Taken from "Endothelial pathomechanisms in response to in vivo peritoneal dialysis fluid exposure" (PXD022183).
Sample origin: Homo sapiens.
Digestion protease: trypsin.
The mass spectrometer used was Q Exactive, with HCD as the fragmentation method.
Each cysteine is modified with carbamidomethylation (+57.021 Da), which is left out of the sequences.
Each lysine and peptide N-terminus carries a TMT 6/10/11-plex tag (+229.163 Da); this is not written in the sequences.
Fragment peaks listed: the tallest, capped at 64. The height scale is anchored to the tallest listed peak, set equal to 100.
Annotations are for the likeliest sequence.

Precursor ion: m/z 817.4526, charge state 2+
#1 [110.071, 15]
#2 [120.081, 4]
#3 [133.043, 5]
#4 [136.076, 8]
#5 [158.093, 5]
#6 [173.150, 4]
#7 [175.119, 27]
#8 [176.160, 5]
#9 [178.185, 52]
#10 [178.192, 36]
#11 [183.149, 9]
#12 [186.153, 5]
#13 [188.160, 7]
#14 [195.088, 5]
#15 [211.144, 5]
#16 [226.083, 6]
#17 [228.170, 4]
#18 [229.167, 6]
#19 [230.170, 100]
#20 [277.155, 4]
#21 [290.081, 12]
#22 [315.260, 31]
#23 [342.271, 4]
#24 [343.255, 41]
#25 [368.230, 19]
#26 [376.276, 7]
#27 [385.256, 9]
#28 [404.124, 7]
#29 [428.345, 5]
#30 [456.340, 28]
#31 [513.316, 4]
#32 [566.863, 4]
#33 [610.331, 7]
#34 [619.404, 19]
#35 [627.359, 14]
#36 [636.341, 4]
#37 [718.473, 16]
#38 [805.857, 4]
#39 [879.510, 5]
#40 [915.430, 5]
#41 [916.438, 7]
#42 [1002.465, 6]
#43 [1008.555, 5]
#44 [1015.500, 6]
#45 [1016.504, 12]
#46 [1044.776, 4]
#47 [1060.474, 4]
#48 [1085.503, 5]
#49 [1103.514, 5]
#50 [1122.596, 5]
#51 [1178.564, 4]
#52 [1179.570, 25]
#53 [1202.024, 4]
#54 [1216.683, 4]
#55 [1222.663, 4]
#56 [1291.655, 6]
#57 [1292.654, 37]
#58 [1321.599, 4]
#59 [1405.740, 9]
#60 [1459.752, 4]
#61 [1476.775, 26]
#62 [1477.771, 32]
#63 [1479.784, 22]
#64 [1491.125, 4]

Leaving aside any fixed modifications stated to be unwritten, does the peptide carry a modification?
No, none to report.

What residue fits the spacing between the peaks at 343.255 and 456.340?
Observed difference: 113.085. Matching residue: leucine or isoleucine (L/I). Residue mass: 113.084.

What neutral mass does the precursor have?
A neutral mass of 1632.891 Da follows from (m/z − 1.00728) × 2.

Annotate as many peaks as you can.
ion	m/z
y1	175.119
y3	385.256
y4	513.316
y5	627.359
y7	916.438
y8	1015.500
y9	1178.564
y10	1291.655
b1	343.255
b2	456.340
b3	619.404
b4	718.473
y1-NH3	158.093
y3-NH3	368.230
y5-NH3	610.331
a1	315.260
a2	428.345
int(CEN)	404.124
immonium C(cam)	133.043
immonium Y	136.076
intact tag	230.170

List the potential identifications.
ILYVCENQPLR
ID confidence: 99%

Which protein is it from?
Schlafen family member 11 (SLFN11, Q7Z7L1), residues 627 to 637 (other genes whose proteins hold it: 1).

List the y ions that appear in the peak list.
y1, y3, y4, y5, y7, y8, y9 and y10.